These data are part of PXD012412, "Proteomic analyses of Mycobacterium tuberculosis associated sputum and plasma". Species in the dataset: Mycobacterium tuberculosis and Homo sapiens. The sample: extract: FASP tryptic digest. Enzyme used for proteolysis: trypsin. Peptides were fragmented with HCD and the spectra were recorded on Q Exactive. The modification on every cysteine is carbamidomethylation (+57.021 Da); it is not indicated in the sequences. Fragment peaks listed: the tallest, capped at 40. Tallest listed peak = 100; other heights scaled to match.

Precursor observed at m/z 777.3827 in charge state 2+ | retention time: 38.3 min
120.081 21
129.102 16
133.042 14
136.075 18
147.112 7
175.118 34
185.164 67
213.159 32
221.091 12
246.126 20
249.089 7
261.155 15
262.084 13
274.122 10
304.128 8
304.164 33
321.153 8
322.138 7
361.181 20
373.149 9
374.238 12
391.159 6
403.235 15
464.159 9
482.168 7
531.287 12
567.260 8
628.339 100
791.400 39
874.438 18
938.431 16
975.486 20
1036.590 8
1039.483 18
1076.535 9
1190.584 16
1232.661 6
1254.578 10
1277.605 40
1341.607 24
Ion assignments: 175.118 is y1+, 361.181 is y3+, 531.287 is y5+, 628.339 is y6+, 791.400 is y7+, 938.431 is y8+, 1039.483 is y9+, 1254.578 is y12+, 1341.607 is y13+, 213.159 is b2+, 874.438 is y8-CH4SO+, 975.486 is y9-CH4SO+, 1076.535 is y10-CH4SO+, 1277.605 is y13-CH4SO+, 185.164 is a2+, 249.089 is internal-TM[Oxidation], 136.075 is imm. Y
Sequence: VLSGGTTM[Oxidation]YPGIADR [99%]
Modified residues: oxidation on M8
Chemical formula: C66H108N18O23S
Calculated monoisotopic mass: 1552.7555 Da
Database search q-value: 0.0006
Neutral mass: 1552.751 Da
Order not shown by the fragments: V1-L2, G4-T6, G11-I12, A13-D14